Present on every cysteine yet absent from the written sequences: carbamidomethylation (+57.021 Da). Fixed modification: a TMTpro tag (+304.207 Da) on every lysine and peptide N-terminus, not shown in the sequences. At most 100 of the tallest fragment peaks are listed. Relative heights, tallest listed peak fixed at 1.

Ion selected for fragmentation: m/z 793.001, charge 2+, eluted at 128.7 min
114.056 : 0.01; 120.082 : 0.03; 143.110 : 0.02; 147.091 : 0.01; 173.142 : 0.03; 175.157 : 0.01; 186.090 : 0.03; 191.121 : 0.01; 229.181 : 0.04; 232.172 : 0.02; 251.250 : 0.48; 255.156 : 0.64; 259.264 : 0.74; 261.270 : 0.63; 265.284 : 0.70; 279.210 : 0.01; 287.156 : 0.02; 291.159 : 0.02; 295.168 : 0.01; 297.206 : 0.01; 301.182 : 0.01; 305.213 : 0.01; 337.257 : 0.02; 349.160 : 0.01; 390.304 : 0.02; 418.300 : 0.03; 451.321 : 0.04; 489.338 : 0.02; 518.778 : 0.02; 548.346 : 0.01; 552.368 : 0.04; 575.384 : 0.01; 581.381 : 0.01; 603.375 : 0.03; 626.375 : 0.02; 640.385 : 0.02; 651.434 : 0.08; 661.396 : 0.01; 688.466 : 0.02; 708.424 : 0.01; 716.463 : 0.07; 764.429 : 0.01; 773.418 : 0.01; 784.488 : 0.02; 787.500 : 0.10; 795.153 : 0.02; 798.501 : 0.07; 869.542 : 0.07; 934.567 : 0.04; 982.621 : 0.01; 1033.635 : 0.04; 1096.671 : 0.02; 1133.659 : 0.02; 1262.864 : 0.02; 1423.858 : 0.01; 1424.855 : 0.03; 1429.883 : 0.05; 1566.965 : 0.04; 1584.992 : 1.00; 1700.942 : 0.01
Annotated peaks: 1584.992: p | 787.500: b5 | 651.434: y3 | 716.463: b4 | 869.542: y5 | 798.501: y4 | 552.368: y2 | 934.567: b6 | 451.321: y1 | 1033.635: b7 | 120.082: Imm-F | 603.375: b3 | 418.300: b1 | 390.304: a1 | 1096.671: y7 | 688.466: a4 | 489.338: b2 | 784.488: p-NH3²⁺ | 575.384: a3 | 305.213: tag ion | 982.621: y6
First choice: IANLAFVTK
Confidence: 90%
Measured neutral mass: 1583.987 Da
Order taken from the database: none

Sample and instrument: The sample is from Cricetulus griseus. Recorded for this sample: run type: fraction series; strain: CHO-K1 GS; material: cells; extract: tryptic peptides, high pH reversed-phase fraction; fraction: fraction 4. The protease used was trypsin. Measured on timsTOF Pro.